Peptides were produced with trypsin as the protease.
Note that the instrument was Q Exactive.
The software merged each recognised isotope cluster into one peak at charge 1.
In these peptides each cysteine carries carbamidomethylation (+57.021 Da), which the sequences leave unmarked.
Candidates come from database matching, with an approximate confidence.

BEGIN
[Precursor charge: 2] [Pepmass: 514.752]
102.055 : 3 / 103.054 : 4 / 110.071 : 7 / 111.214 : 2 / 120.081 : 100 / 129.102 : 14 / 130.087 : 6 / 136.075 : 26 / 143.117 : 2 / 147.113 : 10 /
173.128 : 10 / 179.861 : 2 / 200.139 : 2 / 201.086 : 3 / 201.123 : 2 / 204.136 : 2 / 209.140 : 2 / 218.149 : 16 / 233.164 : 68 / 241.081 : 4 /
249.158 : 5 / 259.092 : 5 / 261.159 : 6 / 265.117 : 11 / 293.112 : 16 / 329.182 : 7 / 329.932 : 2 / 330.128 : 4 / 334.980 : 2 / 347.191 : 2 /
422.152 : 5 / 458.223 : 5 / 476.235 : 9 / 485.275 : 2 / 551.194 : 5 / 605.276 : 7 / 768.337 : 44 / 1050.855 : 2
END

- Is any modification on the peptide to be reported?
  Nope.

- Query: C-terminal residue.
  K, that is, lysine.

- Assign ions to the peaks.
  y(1) +K 147.113 | y(2) +A 218.149 | y(3) +E 347.191 | y(4) +E 476.235 | y(5) +E 605.276 | y(6) +Y 768.337 | b(2) +FI 261.159 | y(1)-H2O 129.102 | y(1)-NH3 130.087 | y(2)-H2O 200.139 | y(2)-NH3 201.123 | y(3)-H2O 329.182 | y(4)-H2O 458.223 | a(2) 233.164 | internal-EA 201.086 | internal-EE-H2O 241.081 | internal-EE 259.092 | internal-YE-CO 265.117 | internal-YE 293.112 | internal-EEA 330.128 | internal-YEE 422.152 | internal-YEEE 551.194 | immonium E 102.055 | immonium F 120.081 | immonium Y 136.075

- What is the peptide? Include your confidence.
  1. FIYEEEAK: 99%

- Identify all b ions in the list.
  b2.

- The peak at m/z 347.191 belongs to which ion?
  Ion: y(3). m/z: 347.191. Corresponds to the last 3 residues (EAK), charge 1+.

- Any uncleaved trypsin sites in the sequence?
  No.

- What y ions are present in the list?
  y1, y2, y3, y4, y5 and y6.